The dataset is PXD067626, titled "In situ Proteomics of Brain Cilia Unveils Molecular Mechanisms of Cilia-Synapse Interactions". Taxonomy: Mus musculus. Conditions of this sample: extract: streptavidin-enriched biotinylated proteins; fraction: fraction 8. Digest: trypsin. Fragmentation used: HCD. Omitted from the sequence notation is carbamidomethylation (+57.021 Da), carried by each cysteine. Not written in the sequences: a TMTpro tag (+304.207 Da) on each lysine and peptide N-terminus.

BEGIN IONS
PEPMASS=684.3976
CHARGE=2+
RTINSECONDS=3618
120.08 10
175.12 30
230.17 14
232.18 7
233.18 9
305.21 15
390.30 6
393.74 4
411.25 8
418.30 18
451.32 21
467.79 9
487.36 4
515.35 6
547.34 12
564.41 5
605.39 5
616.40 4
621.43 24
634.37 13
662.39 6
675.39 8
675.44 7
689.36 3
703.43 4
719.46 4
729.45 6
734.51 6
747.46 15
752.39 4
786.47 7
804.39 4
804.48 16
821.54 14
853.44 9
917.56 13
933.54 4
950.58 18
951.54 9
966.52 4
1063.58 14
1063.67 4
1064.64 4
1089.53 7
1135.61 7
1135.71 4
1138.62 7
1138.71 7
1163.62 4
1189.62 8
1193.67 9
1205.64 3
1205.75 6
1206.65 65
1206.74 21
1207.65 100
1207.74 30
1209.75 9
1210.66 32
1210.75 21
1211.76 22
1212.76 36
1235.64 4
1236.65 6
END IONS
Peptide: PITSTFLER
Confidence: 99%
Mods: only the fixed ones | Chemical formula: C56[13C]7H103N13[15N]2O18 | Theoretical neutral mass: 1366.7781 Da | Intensity explained: 19% | Backbone bonds with an ion: 8 of 8 | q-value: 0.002 | Source protein: Amine oxidase [flavin-containing] B (Maob, Q8BW75) | Location: 476-484 | Residues whose order the peaks leave open: none
Peak assignments: {"imm(F)": 120.08, "y1": 175.12, "cleaved tag": 305.21, "a2": 487.36, "b2": 515.35, "b3": 616.40, "prec-H2O^2": 675.39, "a4": 675.44, "b4": 703.43, "y6": 752.39, "b5-H2O": 786.47, "b5": 804.48, "y7": 853.44, "b6-H2O": 933.54, "b6": 951.54, "y8": 966.52, "b7": 1064.64, "b8": 1193.67}